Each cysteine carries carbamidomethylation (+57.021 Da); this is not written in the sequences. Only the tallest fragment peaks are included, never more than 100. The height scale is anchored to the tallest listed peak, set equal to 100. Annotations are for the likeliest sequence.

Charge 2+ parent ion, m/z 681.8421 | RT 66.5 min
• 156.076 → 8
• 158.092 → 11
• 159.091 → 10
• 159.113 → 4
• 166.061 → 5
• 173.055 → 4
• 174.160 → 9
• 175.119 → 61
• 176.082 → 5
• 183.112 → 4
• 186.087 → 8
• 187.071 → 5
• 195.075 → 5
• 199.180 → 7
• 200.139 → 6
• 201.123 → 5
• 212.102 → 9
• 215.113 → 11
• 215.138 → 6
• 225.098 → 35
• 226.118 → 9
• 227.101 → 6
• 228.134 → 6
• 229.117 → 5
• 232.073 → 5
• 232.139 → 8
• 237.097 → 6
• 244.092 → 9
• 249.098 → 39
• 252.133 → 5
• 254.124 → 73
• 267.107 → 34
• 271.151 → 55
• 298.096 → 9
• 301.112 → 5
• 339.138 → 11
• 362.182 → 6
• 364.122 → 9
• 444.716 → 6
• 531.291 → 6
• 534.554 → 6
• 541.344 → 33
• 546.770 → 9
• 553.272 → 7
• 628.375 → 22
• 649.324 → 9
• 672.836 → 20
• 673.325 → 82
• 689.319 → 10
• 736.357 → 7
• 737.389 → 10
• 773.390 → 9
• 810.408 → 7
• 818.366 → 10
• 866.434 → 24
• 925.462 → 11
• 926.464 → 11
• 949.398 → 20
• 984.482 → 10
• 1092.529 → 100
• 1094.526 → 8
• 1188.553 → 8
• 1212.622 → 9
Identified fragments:
175.119 → y1 +R
232.139 → y2 +G
553.272 → y5 +SSF
737.389 → y7 +AL
866.434 → y8 +E
1092.529 → y10 +PE
546.770 → y10²⁺
271.151 → b2 +NR
810.408 → b7
984.482 → b9 +SS
1188.553 → b11 +FG
158.092 → y1-NH3
215.113 → y2-NH3
362.182 → y3-NH3
649.324 → y6-NH3
254.124 → b2-NH3
672.836 → prec-H2O²⁺
673.325 → prec-NH3²⁺
183.112 → int. LS-H2O
201.123 → int. LS
227.101 → int. PE
Best hit: NRPEEALSSFGR (prob. 0.99)
Molecular formula: C57H91N19O20
Monoisotopic mass: 1361.6688 Da
Mass error: +0.6 ppm
Intensity explained: 54%
Protein match: C4-dicarboxylate transport sensor protein DctB (SPO1891, Q5LS77)
Position in protein: 398-409
Taxon: Ruegeria pomeroyi
Observed mass: 1361.670 Da
Order not shown by the fragments: N1-R2, P3-E4, A6-L7

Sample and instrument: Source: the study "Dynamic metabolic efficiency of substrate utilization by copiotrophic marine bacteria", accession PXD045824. Species in the dataset: Alteromonas macleodii and Ruegeria pomeroyi DSS-3. Recorded for this sample: strain: DSS-3; material: cells; medium: acetate. Proteins were digested with trypsin. The instrument was Orbitrap Fusion.